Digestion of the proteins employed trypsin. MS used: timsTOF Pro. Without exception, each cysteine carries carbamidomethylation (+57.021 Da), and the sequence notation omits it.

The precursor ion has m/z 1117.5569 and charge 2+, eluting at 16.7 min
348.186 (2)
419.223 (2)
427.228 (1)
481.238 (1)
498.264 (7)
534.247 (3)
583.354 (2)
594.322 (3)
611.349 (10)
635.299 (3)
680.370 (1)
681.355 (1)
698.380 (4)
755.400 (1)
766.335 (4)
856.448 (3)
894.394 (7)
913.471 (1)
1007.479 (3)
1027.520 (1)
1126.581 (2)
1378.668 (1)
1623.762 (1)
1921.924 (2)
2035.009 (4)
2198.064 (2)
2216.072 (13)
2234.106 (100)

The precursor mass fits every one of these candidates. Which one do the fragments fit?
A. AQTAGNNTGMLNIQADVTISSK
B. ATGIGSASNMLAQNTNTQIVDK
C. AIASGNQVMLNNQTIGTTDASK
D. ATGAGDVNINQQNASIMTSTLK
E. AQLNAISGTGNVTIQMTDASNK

Which one? E, AQLNAISGTGNVTIQMTDASNK. Ion types: b and y; matched: 1 for A, 0 for B, 0 for C, 1 for D and 20 for E.

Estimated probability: 99%
Fragment ions: 348.19 [y3+], 419.22 [y4+], 427.23 [b4+], 481.24 [b5-NH3+], 498.26 [b5+], 534.25 [y5+], 583.35 [a6+], 594.32 [b6-NH3+], 611.35 [b6+], 635.30 [y6+], 680.37 [b7-H2O+], 681.36 [b7-NH3+], 698.38 [b7+], 755.40 [b8+], 766.34 [y7+], 856.45 [b9+], 894.39 [y8+], 913.47 [b10+], 1007.48 [y9+], 1027.52 [b11+], 1126.58 [b12+], 1378.67 [y13+], 1623.76 [y16+], 1921.92 [y19+], 2035.01 [y20+], 2234.11 [prec+]